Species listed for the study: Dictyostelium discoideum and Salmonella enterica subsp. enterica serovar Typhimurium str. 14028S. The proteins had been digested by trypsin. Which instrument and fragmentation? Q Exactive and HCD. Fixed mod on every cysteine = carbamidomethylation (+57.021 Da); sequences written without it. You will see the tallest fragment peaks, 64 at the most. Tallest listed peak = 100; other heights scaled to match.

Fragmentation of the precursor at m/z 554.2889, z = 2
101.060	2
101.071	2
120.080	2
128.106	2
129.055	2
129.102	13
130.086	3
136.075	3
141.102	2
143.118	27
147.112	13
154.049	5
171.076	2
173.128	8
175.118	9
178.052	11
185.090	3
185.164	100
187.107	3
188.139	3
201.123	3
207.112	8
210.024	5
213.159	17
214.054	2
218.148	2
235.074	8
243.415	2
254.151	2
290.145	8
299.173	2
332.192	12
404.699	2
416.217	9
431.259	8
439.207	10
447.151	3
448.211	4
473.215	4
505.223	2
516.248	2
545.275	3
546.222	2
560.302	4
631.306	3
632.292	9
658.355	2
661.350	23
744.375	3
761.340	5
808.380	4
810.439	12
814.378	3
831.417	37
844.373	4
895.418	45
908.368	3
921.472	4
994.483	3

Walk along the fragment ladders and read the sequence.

The precursor m/z of 554.2889 at charge 2+ translates to a neutral mass of 1106.563 Da.

With water plus a proton (19.018) as the starting point, the y ladder from the C-terminus reads:
y1 147.112: +128.094 = K
y2 218.148: +71.036 = A
y3 332.192: +114.044 = N
y4 431.259: +99.067 = V
y5 560.302: +129.043 = E
y6 661.350: +101.048 = T
y7 808.380: +147.030 = M(+15.99)
y8 895.418: +87.038 = S
y9 994.483: +99.065 = V
Subtracting the last y ion from MH+: 113.09 = L/I

Assigned peptide LVSM(ox)TEVNAK, theoretical mass 1106.564 Da. Note that the steps do not separate L from I.

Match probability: 99%
Fragment annotation:
129.102	y1-H2O
130.086	y1-NH3
147.112	y1
185.164	a2
187.107	int VS
201.123	y2-NH3
213.159	b2
218.148	y2
235.074	int SM(ox)
332.192	y3
404.699	y7 2+
431.259	y4
439.207	y8-H2O 2+
448.211	y8 2+
560.302	y5
661.350	y6
808.380	y7
831.417	y8-CH4SO
895.418	y8
994.483	y9